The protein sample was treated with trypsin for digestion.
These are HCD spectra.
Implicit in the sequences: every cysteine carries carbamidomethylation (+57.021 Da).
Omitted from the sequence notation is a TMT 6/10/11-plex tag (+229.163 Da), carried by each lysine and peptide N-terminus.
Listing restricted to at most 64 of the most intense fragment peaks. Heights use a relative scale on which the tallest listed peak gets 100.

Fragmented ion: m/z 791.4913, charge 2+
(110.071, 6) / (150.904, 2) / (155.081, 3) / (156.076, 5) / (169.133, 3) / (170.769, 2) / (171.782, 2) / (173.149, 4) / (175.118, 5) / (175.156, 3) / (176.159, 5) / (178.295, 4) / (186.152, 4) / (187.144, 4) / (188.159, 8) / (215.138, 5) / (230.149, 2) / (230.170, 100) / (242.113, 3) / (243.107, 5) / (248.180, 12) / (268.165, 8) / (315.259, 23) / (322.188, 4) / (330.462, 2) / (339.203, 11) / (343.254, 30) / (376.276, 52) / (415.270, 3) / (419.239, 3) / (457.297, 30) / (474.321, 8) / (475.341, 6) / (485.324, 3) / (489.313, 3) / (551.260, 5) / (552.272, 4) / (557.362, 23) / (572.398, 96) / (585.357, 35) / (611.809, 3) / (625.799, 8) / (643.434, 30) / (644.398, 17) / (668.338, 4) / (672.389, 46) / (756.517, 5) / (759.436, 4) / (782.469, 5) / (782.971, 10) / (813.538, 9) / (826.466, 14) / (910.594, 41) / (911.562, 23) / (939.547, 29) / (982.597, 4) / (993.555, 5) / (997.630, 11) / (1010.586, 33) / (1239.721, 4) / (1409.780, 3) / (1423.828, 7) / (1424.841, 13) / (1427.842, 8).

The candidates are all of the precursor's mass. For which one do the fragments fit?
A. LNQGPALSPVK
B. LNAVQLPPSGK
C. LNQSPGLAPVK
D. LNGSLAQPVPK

Candidate C. Match counts for b and y ions: 9 for A, 4 for B, 16 for C and 6 for D.

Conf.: firm, 99%
Marked peaks: [(155.081, "int PG"), (230.170, "intact tag"), (242.113, "int SPG"), (243.107, "int NQ"), (268.165, "int PGL"), (315.259, "a_1"), (339.203, "int PGLA"), (343.254, "b_1"), (376.276, "y_1"), (457.297, "b_2"), (475.341, "y_2"), (557.362, "a_3"), (572.398, "y_3"), (585.357, "b_3"), (643.434, "y_4"), (672.389, "b_4"), (756.517, "y_5"), (782.971, "parent-NH3++"), (813.538, "y_6"), (826.466, "b_6"), (910.594, "y_7"), (939.547, "b_7"), (993.555, "b_8-NH3"), (997.630, "y_8"), (1010.586, "b_8"), (1239.721, "y_10")]